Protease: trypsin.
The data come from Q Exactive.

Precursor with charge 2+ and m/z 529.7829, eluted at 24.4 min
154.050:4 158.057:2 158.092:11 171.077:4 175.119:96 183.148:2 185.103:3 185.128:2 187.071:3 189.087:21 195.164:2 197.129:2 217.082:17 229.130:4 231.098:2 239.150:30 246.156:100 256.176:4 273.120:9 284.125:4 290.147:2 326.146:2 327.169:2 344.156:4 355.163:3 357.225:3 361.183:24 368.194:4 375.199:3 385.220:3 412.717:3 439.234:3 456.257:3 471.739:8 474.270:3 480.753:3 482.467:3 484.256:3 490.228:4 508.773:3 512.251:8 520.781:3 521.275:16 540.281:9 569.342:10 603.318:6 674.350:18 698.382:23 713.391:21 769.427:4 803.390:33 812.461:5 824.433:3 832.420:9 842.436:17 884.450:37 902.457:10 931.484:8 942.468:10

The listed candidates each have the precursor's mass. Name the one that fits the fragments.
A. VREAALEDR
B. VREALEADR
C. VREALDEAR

B - VREALEADR. Matched b and y fragment ions: 10 for A, 14 for B and 12 for C.

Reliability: 0.99
Labelled peaks:
  158.09 y1-NH3
  175.12 y1
  185.13 internal AL
  187.07 internal AD
  239.15 b2-NH3
  256.18 b2
  273.12 y2-NH3
  290.15 y2
  344.16 y3-NH3
  357.23 a3
  361.18 y3
  368.19 b3-NH3
  385.22 b3
  439.23 b4-NH3
  456.26 b4
  471.74 y8-NH3 2+
  490.23 y4
  520.78 precursor-H2O 2+
  521.28 precursor-NH3 2+
  569.34 b5
  603.32 y5
  674.35 y6
  698.38 b6
  769.43 b7
  803.39 y7
  884.45 b8
  942.47 y8-NH3